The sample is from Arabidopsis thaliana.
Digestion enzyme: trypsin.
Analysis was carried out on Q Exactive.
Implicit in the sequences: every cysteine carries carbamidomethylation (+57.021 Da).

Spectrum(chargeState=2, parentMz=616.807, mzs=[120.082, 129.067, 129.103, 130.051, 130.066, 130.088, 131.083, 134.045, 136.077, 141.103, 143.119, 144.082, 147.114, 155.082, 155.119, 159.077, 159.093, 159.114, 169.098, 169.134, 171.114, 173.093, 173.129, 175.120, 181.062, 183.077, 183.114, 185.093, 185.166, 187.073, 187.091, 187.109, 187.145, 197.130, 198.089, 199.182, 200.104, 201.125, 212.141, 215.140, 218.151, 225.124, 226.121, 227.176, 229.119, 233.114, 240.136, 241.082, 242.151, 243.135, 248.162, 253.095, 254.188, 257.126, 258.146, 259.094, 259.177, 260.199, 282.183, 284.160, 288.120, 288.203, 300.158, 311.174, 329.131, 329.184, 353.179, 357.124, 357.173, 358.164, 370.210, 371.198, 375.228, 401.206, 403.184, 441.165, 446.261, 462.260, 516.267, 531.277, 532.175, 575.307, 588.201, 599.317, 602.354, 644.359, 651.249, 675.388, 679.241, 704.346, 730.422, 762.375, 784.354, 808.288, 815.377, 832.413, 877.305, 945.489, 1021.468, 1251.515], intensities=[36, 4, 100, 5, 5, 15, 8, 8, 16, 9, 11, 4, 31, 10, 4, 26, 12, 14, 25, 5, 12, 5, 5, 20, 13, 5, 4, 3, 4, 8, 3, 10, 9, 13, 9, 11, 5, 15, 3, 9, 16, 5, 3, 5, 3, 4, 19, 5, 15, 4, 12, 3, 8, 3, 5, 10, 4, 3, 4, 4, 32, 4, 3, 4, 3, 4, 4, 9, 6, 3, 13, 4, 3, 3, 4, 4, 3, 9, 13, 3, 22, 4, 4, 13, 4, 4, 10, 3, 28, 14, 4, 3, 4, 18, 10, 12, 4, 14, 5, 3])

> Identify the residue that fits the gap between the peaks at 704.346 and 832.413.
The spacing of 128.067 matches glutamine (Q), whose residue mass is 128.059.

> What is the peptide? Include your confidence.
TGELQEEVEKA, 0.99

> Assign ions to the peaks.
a_2 = 131.083 | b_2 = 159.077 | y_2-NH3 = 201.125 | y_2 = 218.151 | b_3 = 288.120 | y_3-H2O = 329.184 | b_4 = 401.206 | y_4 = 446.261 | y_5 = 575.307 | y_6 = 704.346 | y_7-NH3 = 815.377 | y_7 = 832.413 | y_8 = 945.489

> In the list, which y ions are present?
y2, y4, y5, y6, y7 and y8.